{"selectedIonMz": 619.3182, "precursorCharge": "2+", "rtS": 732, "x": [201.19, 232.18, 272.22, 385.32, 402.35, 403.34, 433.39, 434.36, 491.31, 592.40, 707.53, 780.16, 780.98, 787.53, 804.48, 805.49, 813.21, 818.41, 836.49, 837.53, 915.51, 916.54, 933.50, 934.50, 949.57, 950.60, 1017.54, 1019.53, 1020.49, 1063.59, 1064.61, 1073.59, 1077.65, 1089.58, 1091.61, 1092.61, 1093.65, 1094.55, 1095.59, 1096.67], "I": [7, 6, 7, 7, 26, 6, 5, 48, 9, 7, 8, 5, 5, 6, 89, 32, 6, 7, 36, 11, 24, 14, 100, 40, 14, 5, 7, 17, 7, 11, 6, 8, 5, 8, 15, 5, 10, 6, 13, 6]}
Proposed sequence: (+304.21)-EGESEINR, probability 98%
Chemical formula: C43[13C]7H84N15[15N]O20; Calculated monoisotopic mass: 1236.6253 Da; Explained intensity: 51%; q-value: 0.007; Source protein: Cytoskeleton-associated protein 4 (Ckap4, D3ZH41); Precursor neutral mass: 1236.622 Da
Peak assignments:
| m/z | ion |
|---|---|
| 272.22 | y2-NH3 |
| 385.32 | y3-NH3 |
| 402.35 | y3 |
| 403.34 | y3 isotope |
| 434.36 | b1 |
| 491.31 | b2 |
| 592.40 | a3 |
| 707.53 | b4 |
| 787.53 | y7-NH3 |
| 804.48 | y7 |
| 805.49 | y7 isotope |
| 818.41 | b5-H2O |
| 836.49 | b5 |
| 837.53 | b5 isotope |
| 949.57 | b6 |
| 950.60 | b6 isotope |
| 1063.59 | b7 |
| 1064.61 | b7 isotope |

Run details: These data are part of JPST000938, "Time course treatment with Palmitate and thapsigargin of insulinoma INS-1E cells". Sample species: Rattus rattus. Enzymatic digestion was performed using trypsin. How were the spectra acquired? On LTQ Orbitrap Velos, using CID. Fragment masses are of low resolution, good to about 0.5 m/z.